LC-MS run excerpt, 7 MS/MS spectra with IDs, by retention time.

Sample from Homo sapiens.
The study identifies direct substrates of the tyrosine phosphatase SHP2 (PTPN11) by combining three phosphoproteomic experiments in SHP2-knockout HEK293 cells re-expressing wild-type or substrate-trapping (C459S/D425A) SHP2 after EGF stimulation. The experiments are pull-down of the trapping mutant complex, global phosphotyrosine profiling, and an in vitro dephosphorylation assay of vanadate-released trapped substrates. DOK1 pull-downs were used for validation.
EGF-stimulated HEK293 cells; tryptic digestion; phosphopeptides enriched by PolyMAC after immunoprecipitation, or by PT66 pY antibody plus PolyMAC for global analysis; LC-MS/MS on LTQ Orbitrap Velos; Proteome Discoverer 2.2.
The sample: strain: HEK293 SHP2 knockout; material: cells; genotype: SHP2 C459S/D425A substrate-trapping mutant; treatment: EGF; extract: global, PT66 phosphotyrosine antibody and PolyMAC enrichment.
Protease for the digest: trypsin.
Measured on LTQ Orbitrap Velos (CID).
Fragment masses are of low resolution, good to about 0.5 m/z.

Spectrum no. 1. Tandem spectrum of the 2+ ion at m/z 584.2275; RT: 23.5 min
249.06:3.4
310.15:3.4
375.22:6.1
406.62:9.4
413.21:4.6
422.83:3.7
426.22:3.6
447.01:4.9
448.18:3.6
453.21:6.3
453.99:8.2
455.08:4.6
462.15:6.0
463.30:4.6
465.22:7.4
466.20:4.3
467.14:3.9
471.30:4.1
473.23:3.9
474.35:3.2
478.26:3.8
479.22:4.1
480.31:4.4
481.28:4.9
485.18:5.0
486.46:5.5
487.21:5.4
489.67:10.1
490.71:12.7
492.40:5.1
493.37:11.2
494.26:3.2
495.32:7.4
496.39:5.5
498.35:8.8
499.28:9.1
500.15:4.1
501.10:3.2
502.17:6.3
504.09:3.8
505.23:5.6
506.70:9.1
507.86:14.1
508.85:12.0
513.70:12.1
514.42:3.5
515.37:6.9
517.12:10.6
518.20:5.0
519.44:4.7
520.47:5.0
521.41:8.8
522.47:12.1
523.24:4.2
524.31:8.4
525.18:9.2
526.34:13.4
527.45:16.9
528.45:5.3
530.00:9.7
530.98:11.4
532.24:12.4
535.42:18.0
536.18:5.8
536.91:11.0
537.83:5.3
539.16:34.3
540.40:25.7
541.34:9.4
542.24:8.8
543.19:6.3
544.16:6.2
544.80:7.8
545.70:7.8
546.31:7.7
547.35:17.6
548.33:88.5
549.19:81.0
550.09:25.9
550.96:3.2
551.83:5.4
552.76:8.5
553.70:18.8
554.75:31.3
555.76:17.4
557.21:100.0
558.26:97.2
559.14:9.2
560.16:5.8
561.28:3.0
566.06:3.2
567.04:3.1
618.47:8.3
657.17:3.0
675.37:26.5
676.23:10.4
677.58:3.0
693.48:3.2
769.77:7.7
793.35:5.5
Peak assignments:
375.22 y3
618.47 y4
675.37 y5
493.37 b4
793.35 b6
532.24 b5-H2O
494.26 b4 13C
676.23 y5 13C
Peptide: (pyro)-QDEHGY(ph)ISR [90%]
Chemical formula: C46H67N14O20P
Cleavages seen: 3 of 8
Source protein: Heat shock protein beta-1 (HSPB1, P04792)
Protein's organism: Homo sapiens
Order not shown by the fragments: Q1-H4, I7-R9

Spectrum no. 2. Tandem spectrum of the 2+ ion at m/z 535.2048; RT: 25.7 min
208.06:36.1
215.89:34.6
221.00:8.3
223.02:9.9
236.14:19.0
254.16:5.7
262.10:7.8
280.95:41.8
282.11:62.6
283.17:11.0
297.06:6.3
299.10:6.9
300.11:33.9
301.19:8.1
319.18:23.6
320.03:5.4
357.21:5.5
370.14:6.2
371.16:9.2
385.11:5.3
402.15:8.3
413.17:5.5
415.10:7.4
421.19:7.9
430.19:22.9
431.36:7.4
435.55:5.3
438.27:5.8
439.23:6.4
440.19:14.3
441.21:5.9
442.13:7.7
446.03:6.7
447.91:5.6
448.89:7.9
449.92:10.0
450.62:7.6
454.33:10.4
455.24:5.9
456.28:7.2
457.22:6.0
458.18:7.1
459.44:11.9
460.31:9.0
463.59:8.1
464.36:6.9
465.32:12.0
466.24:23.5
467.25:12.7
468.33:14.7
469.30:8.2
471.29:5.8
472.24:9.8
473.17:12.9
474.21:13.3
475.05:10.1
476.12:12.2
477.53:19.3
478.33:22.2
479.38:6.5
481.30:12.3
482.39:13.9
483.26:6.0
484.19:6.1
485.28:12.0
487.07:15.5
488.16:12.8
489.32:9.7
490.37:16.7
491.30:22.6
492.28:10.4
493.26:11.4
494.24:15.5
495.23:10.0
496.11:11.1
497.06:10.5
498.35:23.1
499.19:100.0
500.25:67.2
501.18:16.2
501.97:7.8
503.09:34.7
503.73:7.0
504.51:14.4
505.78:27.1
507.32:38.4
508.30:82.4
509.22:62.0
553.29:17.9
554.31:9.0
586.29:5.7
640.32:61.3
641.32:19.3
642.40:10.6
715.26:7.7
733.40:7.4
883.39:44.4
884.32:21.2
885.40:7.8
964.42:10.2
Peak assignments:
262.10 y2
319.18 y3
466.24 y4
553.29 y5
640.32 y6
883.39 y7
430.19 b3
402.15 a3
431.36 b3 13C
641.32 y6 13C
884.32 y7 13C
Peptide: DAY(ph)SSFGSR [99%]
Chemical formula: C42H61N12O19P
Cleavages seen: 6 of 8
Order not shown by the fragments: D1-A2, S8-R9

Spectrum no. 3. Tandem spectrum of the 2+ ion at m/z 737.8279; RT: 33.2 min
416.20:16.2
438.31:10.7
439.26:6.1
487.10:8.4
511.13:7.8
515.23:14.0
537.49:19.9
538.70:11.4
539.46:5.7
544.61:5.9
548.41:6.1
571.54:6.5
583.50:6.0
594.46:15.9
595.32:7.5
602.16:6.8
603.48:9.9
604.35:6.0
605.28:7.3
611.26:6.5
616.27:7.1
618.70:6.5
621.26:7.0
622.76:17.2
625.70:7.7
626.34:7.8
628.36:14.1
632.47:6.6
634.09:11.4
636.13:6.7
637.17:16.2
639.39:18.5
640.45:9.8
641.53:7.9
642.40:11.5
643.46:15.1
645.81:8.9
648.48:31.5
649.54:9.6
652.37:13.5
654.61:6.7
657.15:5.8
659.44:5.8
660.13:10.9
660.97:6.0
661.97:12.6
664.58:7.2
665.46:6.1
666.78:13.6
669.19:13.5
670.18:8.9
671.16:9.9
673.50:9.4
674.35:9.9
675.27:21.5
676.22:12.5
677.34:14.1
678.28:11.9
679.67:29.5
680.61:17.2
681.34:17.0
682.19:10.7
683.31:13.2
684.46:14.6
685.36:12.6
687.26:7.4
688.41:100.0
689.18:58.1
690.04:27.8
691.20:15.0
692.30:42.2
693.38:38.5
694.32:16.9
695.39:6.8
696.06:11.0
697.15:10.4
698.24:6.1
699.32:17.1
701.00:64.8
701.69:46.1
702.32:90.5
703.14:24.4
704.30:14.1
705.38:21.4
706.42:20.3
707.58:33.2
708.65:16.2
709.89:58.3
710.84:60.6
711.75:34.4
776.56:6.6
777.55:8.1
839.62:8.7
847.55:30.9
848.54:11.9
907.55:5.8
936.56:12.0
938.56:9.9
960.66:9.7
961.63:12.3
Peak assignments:
648.48 y7
776.56 y8
847.55 y9
960.66 y10
416.20 b3
515.23 b4
628.36 b5
699.32 b6
681.34 b6-H2O
649.54 y7 13C
848.54 y9 13C
Peptide: GY(ph)DVIAQAQSGTGK [90%]
Chemical formula: C59H96N17O25P
Cleavages seen: 5 of 13
Order not shown by the fragments: G1-D3, A8-K14

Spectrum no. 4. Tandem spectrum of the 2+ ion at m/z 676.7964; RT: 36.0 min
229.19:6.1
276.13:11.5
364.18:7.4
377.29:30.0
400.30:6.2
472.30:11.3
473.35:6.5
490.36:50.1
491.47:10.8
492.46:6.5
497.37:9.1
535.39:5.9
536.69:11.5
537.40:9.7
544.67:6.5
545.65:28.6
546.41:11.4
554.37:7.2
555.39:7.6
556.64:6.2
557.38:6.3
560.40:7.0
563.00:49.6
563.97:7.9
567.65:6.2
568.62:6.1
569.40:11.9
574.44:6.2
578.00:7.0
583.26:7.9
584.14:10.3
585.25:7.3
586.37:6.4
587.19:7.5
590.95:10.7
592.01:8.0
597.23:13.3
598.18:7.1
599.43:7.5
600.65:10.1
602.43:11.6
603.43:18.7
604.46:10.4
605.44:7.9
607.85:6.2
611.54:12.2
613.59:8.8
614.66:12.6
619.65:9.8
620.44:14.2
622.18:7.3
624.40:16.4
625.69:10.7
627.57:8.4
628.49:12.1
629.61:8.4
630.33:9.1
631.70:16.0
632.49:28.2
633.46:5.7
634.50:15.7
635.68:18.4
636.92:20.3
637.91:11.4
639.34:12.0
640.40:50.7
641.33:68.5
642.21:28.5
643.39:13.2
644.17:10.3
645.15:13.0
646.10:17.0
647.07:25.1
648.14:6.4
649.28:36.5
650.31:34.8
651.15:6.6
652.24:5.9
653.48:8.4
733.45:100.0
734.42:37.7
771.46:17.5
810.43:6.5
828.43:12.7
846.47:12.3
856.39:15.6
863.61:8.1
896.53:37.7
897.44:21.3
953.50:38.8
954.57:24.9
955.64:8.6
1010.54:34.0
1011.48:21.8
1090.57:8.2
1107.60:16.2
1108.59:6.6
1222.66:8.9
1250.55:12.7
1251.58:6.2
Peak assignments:
276.13 y2
377.29 y3
490.36 y4
733.45 y5
896.53 y6
953.50 y7
1010.54 y8
563.00 y9²⁺
229.19 b2
400.30 b4
602.43 b6-H2O
620.44 b6 or y10²⁺
491.47 y4 13C
734.42 y5 13C
897.44 y6 13C
954.57 y7 13C
1011.48 y8 13C
Peptide: LDNGGYY(ph)ITTR [95%]
Chemical formula: C56H86N15O22P
Cleavages seen: 8 of 10
Order not shown by the fragments: L1-D2, T10-R11

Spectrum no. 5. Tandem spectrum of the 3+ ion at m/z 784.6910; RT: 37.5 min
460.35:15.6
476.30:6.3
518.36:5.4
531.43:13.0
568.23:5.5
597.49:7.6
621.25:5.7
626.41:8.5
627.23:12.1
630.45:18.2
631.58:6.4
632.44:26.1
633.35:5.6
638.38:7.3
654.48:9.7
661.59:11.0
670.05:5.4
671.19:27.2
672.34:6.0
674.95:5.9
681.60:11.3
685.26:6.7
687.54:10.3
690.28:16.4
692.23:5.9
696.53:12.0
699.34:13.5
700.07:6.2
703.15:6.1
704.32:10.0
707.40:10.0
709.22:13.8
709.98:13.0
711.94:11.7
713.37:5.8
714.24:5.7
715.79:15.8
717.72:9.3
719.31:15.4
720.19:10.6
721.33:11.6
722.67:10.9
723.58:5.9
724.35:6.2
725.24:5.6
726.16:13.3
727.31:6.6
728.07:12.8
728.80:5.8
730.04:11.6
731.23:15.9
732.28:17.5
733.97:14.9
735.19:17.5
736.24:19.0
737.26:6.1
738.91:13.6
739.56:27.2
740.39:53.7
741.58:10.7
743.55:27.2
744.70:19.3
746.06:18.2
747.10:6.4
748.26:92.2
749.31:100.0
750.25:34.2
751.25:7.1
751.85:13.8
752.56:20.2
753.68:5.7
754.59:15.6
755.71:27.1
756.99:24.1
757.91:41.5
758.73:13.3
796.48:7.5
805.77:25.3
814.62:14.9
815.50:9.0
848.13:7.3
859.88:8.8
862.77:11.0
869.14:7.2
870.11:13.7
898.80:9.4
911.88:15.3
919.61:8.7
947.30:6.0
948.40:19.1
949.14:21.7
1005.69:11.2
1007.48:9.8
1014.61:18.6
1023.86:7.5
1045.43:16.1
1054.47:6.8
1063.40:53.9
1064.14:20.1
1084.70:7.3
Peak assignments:
460.35 y4
531.43 y5
630.45 y6
743.55 y7
814.62 y8
869.14 y15²⁺
919.61 y16²⁺
1005.69 y18²⁺
1063.40 y19²⁺
685.26 b7-H2O
631.58 y6 13C
815.50 y8 13C
Peptide: NIDDGTSDRPY(ph)SHALVAGIDR [90%]
Chemical formula: C95H151N30O38P
Cleavages seen: 9 of 20
Source protein: Large ribosomal subunit protein eL27 (RPL27, P61353)
Protein's organism: Homo sapiens
Order not shown by the fragments: N1-I2, D4-G5, S7-H13, G18-R21

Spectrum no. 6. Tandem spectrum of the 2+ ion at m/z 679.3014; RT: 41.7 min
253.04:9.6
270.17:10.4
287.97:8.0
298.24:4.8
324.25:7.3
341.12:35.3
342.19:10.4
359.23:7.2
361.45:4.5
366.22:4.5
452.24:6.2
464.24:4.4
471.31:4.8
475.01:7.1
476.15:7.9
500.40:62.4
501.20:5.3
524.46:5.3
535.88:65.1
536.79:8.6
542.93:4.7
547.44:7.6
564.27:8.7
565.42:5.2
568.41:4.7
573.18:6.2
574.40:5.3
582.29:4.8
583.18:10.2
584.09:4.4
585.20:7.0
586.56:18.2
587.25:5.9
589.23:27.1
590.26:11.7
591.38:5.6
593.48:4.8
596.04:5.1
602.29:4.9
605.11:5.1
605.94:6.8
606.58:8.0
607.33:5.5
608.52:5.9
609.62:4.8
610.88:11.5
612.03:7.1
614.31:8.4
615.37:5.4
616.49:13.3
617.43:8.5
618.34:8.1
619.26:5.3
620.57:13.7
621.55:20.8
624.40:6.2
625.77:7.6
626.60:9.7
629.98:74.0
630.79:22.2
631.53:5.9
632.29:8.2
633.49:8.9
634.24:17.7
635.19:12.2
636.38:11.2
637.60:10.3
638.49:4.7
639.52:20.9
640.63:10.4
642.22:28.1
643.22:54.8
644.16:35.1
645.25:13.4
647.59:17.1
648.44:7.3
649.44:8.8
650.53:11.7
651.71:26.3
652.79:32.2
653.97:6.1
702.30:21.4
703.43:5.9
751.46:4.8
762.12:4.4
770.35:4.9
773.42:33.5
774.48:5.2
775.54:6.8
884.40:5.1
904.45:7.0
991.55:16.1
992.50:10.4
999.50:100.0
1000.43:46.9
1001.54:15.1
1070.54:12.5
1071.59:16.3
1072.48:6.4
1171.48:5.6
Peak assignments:
589.23 y4
702.30 y5
773.42 y6
999.50 y8
500.40 y8²⁺
1070.54 y9
535.88 y9²⁺
1171.48 y10
586.56 y10²⁺
287.97 b2
359.23 b3
585.20 b5
884.40 y7-H2O
270.17 b2-H2O
341.12 b3-H2O
751.46 b7-H2O
590.26 y4 13C
703.43 y5 13C
774.48 y6 13C
1000.43 y8 13C
Peptide: WTAPEALNY(ph)GR [99%]
Chemical formula: C58H85N16O20P
Cleavages seen: 6 of 10
Order not shown by the fragments: P4-E5, N8-R11

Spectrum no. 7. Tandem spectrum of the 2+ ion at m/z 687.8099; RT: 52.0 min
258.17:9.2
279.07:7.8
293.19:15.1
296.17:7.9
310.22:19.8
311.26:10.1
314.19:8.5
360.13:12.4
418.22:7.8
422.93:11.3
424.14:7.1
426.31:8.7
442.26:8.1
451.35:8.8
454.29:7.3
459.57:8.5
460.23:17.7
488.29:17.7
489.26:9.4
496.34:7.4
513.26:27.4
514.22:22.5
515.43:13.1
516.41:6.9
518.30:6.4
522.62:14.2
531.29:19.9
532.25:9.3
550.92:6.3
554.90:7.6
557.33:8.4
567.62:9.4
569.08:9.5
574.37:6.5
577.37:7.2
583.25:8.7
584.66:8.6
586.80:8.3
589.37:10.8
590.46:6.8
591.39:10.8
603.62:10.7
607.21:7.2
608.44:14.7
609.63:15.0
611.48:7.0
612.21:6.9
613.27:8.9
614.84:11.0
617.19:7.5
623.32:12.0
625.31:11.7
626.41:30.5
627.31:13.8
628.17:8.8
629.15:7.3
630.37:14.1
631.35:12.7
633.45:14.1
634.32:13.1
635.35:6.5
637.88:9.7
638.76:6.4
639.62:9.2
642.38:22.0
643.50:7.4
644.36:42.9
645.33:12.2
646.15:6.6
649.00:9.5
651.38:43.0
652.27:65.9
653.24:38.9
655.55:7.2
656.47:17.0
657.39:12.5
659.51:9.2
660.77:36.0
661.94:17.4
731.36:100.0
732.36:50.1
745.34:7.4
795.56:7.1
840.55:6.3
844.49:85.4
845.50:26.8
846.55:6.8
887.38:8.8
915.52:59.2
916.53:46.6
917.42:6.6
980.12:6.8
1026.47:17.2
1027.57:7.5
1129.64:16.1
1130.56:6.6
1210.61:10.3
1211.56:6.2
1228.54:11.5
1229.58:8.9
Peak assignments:
488.29 y4
731.36 y5
844.49 y6
422.93 y6²⁺
915.52 y7
586.80 y9²⁺
630.37 y10²⁺
460.23 b4
531.29 b5
644.36 b6
887.38 b7
1129.64 b9
1228.54 b10
314.19 b3-H2O
442.26 b4-H2O
513.26 b5-H2O
626.41 b6-H2O
1210.61 b10-H2O
532.25 b5 13C
645.33 b6 13C
732.36 y5 13C
845.50 y6 13C
1130.56 b9 13C
1229.58 b10 13C
Peptide: DSEQALY(ph)ELVK [99%]
Chemical formula: C57H92N13O24P
Cleavages seen: 8 of 10
Source protein: Mesoderm induction early response protein 2 (MIER2, Q8N344)
Protein's organism: Homo sapiens
Order not shown by the fragments: E3-Q4, E8-L9